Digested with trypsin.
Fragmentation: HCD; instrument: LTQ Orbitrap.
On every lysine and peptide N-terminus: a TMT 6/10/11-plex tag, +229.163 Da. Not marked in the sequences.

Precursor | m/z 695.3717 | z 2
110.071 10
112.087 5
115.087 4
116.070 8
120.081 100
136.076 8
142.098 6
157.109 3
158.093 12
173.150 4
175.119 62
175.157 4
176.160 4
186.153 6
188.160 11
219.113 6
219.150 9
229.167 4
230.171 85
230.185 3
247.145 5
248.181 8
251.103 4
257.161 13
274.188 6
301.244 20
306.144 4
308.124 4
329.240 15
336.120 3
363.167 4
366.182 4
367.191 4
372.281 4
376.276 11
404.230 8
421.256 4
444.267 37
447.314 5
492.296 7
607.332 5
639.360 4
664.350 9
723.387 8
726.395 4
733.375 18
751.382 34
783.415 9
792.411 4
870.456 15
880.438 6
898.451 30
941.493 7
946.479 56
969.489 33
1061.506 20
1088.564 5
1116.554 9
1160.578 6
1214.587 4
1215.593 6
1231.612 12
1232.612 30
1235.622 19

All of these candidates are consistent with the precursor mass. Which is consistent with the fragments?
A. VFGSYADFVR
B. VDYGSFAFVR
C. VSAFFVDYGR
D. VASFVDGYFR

B, peptide VDYGSFAFVR. Number of matched b and y ions: 9 for A, 17 for B, 3 for C and 3 for D.

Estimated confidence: 99%
Fragment matches:
112.087 immonium R-NH3
120.081 immonium F
136.076 immonium Y
157.109 y1-H2O
158.093 y1-NH3
175.119 y1
219.113 int(FA)
219.150 int(FV-CO)
230.171 cleaved tag
247.145 int(FV)
257.161 y2-NH3
274.188 y2
301.244 a1
306.144 int(SFA)
308.124 int(YGS)
329.240 b1
336.120 int(DYG)
363.167 int(GSFA)
366.182 int(FAF)
404.230 y3-NH3
421.256 y3
444.267 b2
492.296 y4
607.332 b3
639.360 y5
664.350 b4
723.387 a5
726.395 y6
733.375 b5-H2O
751.382 b5
783.415 y7
870.456 a6
880.438 b6-H2O
898.451 b6
941.493 a7
946.479 y8
969.489 b7
1061.506 y9
1088.564 a8
1116.554 b8